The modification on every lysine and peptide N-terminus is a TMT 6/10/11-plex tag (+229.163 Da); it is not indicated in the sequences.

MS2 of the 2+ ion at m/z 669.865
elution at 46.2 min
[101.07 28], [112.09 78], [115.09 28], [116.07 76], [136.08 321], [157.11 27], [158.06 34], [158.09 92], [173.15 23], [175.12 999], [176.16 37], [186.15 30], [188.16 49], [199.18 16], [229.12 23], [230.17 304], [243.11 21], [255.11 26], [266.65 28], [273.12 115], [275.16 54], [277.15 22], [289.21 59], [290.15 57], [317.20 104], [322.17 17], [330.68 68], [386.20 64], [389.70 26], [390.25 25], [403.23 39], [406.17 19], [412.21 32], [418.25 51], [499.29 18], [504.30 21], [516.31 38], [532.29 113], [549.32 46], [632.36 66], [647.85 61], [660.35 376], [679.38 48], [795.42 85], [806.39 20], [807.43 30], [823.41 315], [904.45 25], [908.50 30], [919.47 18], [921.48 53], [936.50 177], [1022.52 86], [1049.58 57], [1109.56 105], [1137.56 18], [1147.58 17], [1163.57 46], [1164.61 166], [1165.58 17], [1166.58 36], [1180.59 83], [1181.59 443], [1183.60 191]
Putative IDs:
1. STNQYLLDR - near certain, 99%
PTMs: only the fixed ones
Monoisotopic mass: 1337.7142 Da
Cleavages seen: 8 of 8
Measured neutral mass: 1337.715 Da
Residues whose order the peaks leave open: none
Peak assignments: immonium Q at 101.07, immonium R-NH3 at 112.09, immonium Y at 136.08, y1-H2O+ at 157.11, y1-NH3+ at 158.09, y1+ at 175.12, int LD at 229.12, whole tag at 230.17, int NQ at 243.11, y2-NH3+ at 273.12, int YL at 277.15, a1+ at 289.21, y2+ at 290.15, b1+ at 317.20, y3-NH3+ at 386.20, a2+ at 390.25, y3+ at 403.23, int NQY at 406.17, b2+ at 418.25, y4-NH3+ at 499.29, a3+ at 504.30, y4+ at 516.31, b3+ at 532.29, a4+ at 632.36, b4+ at 660.35, y5+ at 679.38, a5+ at 795.42, b5-NH3+ at 806.39, y6+ at 807.43, b5+ at 823.41, y7-NH3+ at 904.45, a6+ at 908.50, b6-NH3+ at 919.47, y7+ at 921.48, b6+ at 936.50, y8+ at 1022.52, b7+ at 1049.58, b8-NH3+ at 1147.58, b8+ at 1164.61

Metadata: In terms of species, the sample is from Plasmodium falciparum. Experimental condition: material: schizont-infected erythrocytes; genotype: PfAIP-2xFKBP-GFP with mCherry-FRB-BirA* ligase; extract: streptavidin enrichment of biotinylated proteins; method: TMT labelling, nanoLC-MS/MS Q Exactive Plus, positive DDA; mixed samples: rapalog-treated and untreated. Digestion was done with trypsin.